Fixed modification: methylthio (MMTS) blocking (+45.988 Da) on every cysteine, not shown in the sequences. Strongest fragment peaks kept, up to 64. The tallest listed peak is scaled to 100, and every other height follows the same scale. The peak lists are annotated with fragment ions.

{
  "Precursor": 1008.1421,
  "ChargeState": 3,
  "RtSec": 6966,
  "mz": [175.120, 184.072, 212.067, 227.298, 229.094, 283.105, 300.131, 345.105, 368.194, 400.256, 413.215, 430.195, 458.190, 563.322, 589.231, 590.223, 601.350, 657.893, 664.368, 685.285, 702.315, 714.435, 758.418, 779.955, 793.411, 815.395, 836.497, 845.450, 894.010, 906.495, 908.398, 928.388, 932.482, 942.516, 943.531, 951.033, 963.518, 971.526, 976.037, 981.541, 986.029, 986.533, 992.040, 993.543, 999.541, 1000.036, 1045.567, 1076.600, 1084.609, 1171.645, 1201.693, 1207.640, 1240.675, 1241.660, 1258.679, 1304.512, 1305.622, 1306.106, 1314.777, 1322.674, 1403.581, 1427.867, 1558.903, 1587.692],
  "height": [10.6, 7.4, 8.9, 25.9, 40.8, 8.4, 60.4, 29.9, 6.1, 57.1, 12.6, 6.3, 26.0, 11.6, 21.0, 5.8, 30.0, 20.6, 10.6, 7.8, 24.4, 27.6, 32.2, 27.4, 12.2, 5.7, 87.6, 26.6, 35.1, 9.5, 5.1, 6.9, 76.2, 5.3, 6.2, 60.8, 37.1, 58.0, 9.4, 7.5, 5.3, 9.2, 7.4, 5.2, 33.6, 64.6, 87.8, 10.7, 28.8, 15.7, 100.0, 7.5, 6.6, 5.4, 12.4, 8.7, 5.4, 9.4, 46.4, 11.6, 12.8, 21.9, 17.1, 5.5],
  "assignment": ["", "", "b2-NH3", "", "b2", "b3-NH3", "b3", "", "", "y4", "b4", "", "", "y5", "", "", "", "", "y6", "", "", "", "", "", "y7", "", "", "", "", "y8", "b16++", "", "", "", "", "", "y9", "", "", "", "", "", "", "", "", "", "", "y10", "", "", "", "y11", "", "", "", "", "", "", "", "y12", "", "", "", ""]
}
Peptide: NNAIVCNIGHFDNEIDMLGLETYPGVK (0.99)
Modifications: only the fixed ones; Molecular formula: C131H204N34O42S3; Calculated mass: 3021.4034 Da; Explained intensity: 20%; Bond coverage: 12 of 26; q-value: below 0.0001; Precursor neutral mass: 3021.404 Da

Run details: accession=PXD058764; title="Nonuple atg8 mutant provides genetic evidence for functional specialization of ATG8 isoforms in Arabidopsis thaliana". The sample was sourced from Arabidopsis thaliana. The protease here was trypsin. The spectra come from Orbitrap Exploris 480, and fragmentation was by HCD.